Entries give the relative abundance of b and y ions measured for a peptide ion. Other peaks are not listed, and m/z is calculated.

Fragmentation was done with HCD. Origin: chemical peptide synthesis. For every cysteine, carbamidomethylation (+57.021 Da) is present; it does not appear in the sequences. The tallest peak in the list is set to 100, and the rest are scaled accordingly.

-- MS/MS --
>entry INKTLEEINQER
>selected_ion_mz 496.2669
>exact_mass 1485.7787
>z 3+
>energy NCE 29
|| m/z || RA [%] || assignment ||
|| 546.263 || 100 || y4 ||
|| 687.355 || 40 || y11^2+ ||
|| 659.347 || 29 || y5 ||
|| 432.220 || 26 || y3 ||
|| 828.446 || 22 || b7 ||
|| 175.119 || 21 || y1 ||
|| 630.333 || 20 || y10^2+ ||
|| 788.390 || 16 || y6 ||
|| 304.162 || 13 || y2 ||
|| 228.134 || 13 || b2 ||
|| 414.727 || 12 || b7^2+ ||
|| 457.277 || 9 || b4 ||
|| 699.404 || 8 || b6 ||
|| 917.432 || 8 || y7 ||
|| 273.635 || 6 || y4^2+ ||
|| 330.177 || 6 || y5^2+ ||
|| 1131.564 || 6 || y9 ||
|| 1030.516 || 5 || y8 ||
|| 356.229 || 5 || b3 ||

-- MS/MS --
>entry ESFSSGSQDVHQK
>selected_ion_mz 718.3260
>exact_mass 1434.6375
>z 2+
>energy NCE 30
|| m/z || RA [%] || assignment ||
|| 898.438 || 100 || y8 ||
|| 985.470 || 98 || y9 ||
|| 1072.502 || 87 || y10 ||
|| 412.230 || 72 || y3 ||
|| 610.289 || 53 || y11^2+ ||
|| 536.755 || 47 || y10^2+ ||
|| 841.416 || 36 || y7 ||
|| 275.171 || 31 || y2 ||
|| 217.082 || 31 || b2 ||
|| 511.299 || 29 || y4 ||
|| 493.239 || 27 || y9^2+ ||
|| 626.326 || 27 || y5 ||
|| 653.805 || 25 || y12^2+ ||
|| 754.384 || 20 || y6 ||
|| 147.113 || 19 || y1 ||
|| 1219.570 || 17 || y11 ||
|| 364.150 || 15 || b3 ||
|| 449.723 || 12 || y8^2+ ||
|| 1161.481 || 12 || b11 ||
|| 451.182 || 10 || b4 ||
|| 925.353 || 5 || b9 ||
|| 1289.539 || 5 || b12 ||
|| 1024.422 || 4 || b10 ||
|| 595.236 || 2 || b6 ||
|| 421.212 || 2 || y7^2+ ||
|| 538.214 || 2 || b5 ||

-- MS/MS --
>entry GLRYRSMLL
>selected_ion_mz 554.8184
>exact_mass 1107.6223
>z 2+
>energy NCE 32
|| m/z || RA [%] || assignment ||
|| 132.102 || 100 || y1 ||
|| 782.423 || 89 || y6 ||
|| 245.186 || 62 || y2 ||
|| 323.693 || 54 || b5^2+ ||
|| 489.271 || 43 || b8^2+ ||
|| 432.729 || 37 || b7^2+ ||
|| 367.209 || 34 || b6^2+ ||
|| 327.214 || 28 || b3 ||
|| 171.113 || 20 || b2 ||
|| 310.183 || 14 || y5^2+ ||
|| 469.766 || 13 || y7^2+ ||
|| 619.360 || 12 || y5 ||